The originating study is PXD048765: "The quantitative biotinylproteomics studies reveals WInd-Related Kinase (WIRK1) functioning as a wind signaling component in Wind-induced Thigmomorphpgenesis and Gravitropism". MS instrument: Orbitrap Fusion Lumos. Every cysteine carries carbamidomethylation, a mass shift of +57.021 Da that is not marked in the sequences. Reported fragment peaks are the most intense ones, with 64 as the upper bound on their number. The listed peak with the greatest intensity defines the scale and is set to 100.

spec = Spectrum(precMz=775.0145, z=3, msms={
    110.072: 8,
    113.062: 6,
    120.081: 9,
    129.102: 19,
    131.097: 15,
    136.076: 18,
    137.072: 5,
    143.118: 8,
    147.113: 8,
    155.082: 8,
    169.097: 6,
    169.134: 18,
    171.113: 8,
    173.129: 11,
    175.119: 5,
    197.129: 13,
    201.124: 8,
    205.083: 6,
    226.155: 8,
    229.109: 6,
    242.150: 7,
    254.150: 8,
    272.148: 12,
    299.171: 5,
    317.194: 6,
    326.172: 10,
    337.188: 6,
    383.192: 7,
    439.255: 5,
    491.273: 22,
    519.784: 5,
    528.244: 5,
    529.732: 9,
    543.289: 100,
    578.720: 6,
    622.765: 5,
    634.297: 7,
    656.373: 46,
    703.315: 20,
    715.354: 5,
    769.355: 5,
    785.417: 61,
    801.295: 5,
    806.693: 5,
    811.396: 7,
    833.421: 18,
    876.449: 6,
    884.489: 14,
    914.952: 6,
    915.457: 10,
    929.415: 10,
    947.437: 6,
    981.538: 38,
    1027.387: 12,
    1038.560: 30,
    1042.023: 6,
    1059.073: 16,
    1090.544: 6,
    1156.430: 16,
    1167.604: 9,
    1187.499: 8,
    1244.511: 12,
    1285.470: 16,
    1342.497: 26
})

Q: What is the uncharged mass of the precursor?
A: Neutral mass = 3 × (m/z − 1.00728) = 2322.022 Da.

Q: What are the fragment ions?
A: {"y1 +R": 175.12, "y3 +AA": 317.19, "y5 +PE": 543.29, "y5^2": 272.15, "y6 +L": 656.37, "y7 +E": 785.42, "y8 +V": 884.49, "y9 +P": 981.54, "y9^2": 491.27, "y10 +G": 1038.56, "y10^2": 519.78, "y11 +E": 1167.60, "b6": 634.30, "b7 +S(ph)": 801.30, "b9 +PE": 1027.39, "b10 +E": 1156.43, "b10^2": 578.72, "b11 +E": 1285.47, "b12 +G": 1342.50, "b7-H3PO4": 703.32, "b9-H3PO4": 929.42, "b10-H3PO4^2": 529.73, "b11-H3PO4": 1187.50, "b12-H3PO4": 1244.51, "b12-H3PO4^2": 622.77, "internal GP": 155.08, "internal PV-CO": 169.13, "internal PV": 197.13, "internal GPV": 254.15, "internal PVE": 326.17, "internal EGPV": 383.19, "internal PVEL": 439.26, "F immonium": 120.08}

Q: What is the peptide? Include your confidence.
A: AGSFRDS(ph)PEEEGPVELPEAAR
Est. probability: 95%
Other candidates: n/a

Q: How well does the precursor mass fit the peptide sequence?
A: The calculated m/z equals 775.0128; accordingly, the error equals +2.2 ppm.